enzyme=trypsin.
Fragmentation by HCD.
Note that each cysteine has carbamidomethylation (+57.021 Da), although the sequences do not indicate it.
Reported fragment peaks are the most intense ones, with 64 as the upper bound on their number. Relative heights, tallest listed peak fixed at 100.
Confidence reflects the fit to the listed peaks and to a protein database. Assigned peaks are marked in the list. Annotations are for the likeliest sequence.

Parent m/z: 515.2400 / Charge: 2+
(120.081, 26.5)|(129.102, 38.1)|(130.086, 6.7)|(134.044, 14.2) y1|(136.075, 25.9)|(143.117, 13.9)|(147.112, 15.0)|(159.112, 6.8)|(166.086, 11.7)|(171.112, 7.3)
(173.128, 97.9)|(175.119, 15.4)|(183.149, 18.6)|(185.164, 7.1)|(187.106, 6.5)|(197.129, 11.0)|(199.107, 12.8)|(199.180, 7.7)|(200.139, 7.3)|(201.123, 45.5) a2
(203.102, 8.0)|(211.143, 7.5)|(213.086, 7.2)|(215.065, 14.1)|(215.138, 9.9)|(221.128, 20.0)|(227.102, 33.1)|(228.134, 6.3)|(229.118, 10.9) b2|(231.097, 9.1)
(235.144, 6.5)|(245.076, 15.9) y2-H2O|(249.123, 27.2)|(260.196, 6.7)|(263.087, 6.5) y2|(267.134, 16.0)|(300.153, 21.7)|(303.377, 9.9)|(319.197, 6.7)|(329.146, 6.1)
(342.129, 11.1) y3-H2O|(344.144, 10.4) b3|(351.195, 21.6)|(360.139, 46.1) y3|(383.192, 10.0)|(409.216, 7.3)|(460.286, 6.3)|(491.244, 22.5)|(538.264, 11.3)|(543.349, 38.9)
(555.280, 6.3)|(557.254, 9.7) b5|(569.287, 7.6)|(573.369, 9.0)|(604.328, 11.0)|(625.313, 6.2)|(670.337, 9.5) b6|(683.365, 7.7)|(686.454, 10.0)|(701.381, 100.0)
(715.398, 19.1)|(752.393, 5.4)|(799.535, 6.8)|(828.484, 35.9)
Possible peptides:
  LDDVNLPED | secure, 99%
Modifications: none; Chemical formula: C43H68N10O19; Calculated monoisotopic mass: 1028.4662 Da; Cleavages seen: 6 of 8; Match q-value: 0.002; Protein's organism: Stylophora pistillata; Peptide ends: one end was not made by the enzyme; Order not shown by the fragments: L1-D2, V4-N5